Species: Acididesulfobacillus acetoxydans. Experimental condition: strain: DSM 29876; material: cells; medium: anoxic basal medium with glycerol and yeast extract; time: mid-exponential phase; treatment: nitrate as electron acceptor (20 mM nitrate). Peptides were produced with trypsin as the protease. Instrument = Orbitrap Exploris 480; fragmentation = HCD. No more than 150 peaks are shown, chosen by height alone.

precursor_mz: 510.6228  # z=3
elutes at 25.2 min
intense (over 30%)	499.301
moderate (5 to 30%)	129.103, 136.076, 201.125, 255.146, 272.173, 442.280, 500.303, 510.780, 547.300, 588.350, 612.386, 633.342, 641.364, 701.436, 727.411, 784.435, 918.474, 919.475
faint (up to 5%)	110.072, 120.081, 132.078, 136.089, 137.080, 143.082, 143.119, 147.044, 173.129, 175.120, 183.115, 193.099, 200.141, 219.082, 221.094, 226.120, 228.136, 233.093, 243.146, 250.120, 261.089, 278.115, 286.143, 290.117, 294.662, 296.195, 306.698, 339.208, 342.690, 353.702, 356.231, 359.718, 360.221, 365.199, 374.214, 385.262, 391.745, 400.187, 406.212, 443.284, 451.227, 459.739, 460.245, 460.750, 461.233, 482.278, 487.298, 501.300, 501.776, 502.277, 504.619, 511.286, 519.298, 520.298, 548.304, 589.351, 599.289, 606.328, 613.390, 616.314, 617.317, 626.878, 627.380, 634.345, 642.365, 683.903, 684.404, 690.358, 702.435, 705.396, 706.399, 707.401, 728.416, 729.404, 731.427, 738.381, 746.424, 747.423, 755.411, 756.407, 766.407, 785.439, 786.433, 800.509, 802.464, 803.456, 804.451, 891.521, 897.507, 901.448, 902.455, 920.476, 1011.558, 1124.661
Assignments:
| m/z | ion |
|---|---|
| 175.120 | y1 +R |
| 272.173 | y2 +P |
| 385.262 | y3 +I |
| 442.280 | y4 +G |
| 499.301 | y5 +G |
| 612.386 | y6 +I |
| 306.698 | y6^2 |
| 727.411 | y7 +D |
| 784.435 | y8 +G |
| 897.507 | y9 +L |
| 1011.558 | y10 +N |
| 1124.661 | y11 +L |
| 626.878 | y12^2 +K |
| 683.903 | y13^2 +N |
| 278.115 | b2 +YN |
| 406.212 | b3 +K |
| 519.298 | b4 +L |
| 633.342 | b5 +N |
| 746.424 | b6 +L |
| 803.456 | b7 +G |
| 918.474 | b8 +D |
| 459.739 | b8^2 |
| 255.146 | y2-17 |
| 482.278 | y5-17 |
| 261.089 | b2-17 |
| 502.277 | b4-17 |
| 616.314 | b5-17 |
| 729.404 | b6-17 |
| 365.199 | b6-17^2 |
| 901.448 | b8-17 |
| 451.227 | b8-17^2 |
| 250.120 | a2 |
| 504.619 | parent-18^3 |
| 200.141 | int. LN-28 |
| 228.136 | int. LN |
| 243.146 | int. NK |
| 286.143 | int. LGD |
| 356.231 | int. NKL |
| 400.187 | int. NLGD |
| 136.076 | Y immonium |
| 137.080 | Y immonium+i |
| 443.284 | y4+i |
| 460.245 | b8^2+i |
| 460.750 | b8^2+2i |
| 500.303 | y5+i |
| 520.298 | b4+i |
| 613.390 | y6+i |
| 617.317 | b5-17+i |
| 627.380 | y12^2+i |
| 634.345 | b5+i |
| 684.404 | y13^2+i |
| 728.416 | y7+i |
| 747.423 | b6+i |
| 785.439 | y8+i |
| 902.455 | b8-17+i |
| 919.475 | b8+i |
| 920.476 | b8+2i |
Proposed peptide: YNKLNLGDIGGIPR
Estimated confidence: 99%
Modifications: none
Molecular formula: C68H112N20O20
Mass error: +6.8 ppm
Intensity explained: 71%
Bonds covered: 13 of 13
Protein match: Hydroxylamine reductase (hcp, A0A8S0W699)
Location: 436-449
Protein's organism: Acididesulfobacillus acetoxydans
Residues the ladder does not order: none
Looks chimeric with: SMAALPFAGR [z=2] - b2 219.082, b3 290.117, y5 547.300, y7 731.427, y8 802.464